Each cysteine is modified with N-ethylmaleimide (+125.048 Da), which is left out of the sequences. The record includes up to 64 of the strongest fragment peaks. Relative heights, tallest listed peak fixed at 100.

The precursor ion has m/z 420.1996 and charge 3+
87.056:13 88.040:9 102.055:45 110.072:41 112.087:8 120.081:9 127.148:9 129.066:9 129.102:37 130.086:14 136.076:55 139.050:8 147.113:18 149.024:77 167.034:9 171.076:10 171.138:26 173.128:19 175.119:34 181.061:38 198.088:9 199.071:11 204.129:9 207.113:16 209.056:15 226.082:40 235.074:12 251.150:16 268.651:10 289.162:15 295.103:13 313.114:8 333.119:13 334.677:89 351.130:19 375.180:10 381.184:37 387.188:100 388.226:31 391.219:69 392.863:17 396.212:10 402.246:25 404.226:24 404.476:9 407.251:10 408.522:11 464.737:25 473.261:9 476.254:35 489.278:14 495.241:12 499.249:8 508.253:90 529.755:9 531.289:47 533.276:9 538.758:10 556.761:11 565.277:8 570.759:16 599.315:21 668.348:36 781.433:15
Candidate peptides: {"ENSM[Oxidation]IHELNR": "confident"}
Chemical formula: C50H83N17O19S | Monoisotopic mass: 1257.5772 Da | Explained intensity: 46%
Assigned peaks: {"imm N": 87.056, "a1": 102.055, "imm H": 110.072, "imm R-NH3": 112.087, "y1": 175.119, "b2-H2O": 226.082, "internal-SM[Oxidation]": 235.074, "internal-IH": 251.150, "y2": 289.162, "b3-H2O": 313.114, "y5^2": 334.677, "y6^2": 391.219, "y3": 402.246, "y7^2": 464.737, "y8-CH4SO^2": 476.254, "y8-H2O^2": 499.249, "y8^2": 508.253, "y4": 531.289, "y9-CH4SO^2": 533.276, "y9-NH3^2": 556.761, "y9^2": 565.277, "y5": 668.348, "y6": 781.433}

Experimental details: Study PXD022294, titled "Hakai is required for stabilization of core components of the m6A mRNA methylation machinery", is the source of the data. Biological source: Drosophila melanogaster. The sample: strain: S2R+; material: cells; genotype: control knockdown (lacZ dsRNA). enzyme=trypsin. The spectra come from Q Exactive Plus, and fragmentation was by HCD.